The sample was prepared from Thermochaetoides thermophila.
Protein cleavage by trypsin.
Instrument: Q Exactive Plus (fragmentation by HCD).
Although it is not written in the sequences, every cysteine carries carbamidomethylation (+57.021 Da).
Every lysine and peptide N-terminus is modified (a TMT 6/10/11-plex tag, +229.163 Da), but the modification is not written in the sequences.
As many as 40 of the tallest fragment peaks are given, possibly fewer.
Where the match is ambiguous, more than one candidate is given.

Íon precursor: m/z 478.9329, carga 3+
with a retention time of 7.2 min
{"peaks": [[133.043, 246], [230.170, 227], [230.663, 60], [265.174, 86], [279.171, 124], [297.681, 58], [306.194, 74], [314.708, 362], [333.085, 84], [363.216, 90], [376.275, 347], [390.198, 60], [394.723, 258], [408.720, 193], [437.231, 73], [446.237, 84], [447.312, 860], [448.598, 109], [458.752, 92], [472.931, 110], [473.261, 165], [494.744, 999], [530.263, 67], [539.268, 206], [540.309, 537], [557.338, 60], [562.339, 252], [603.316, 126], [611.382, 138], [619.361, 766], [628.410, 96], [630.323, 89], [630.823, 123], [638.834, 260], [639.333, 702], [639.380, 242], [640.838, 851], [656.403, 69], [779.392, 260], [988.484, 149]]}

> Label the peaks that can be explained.
y1 +K at 376.28; y2 +A at 447.31; y3 +D at 562.34; y4 +G at 619.36; y5 +C at 779.39; y5++ at 390.20; b3 +RGN at 557.34; b3++ at 279.17; b4 +V at 656.40; b5++ +C at 408.72; b6++ +G at 437.23; b7 +D at 988.48; b7++ at 494.74; b8++ +A at 530.26; b3-NH3 at 540.31; b4-NH3 at 639.38; a4 at 628.41; parent-H2O+++ at 472.93; parent-NH3+++ at 473.26; internal CGD at 333.09; immonium C(cam) at 133.04; cleaved tag at 230.17

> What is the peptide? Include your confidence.
RGNVCGDAK 99%

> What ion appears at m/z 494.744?
The ion at m/z 494.744 is b7++, corresponding to the first 7 residues (RGNVCGD), charge 2+.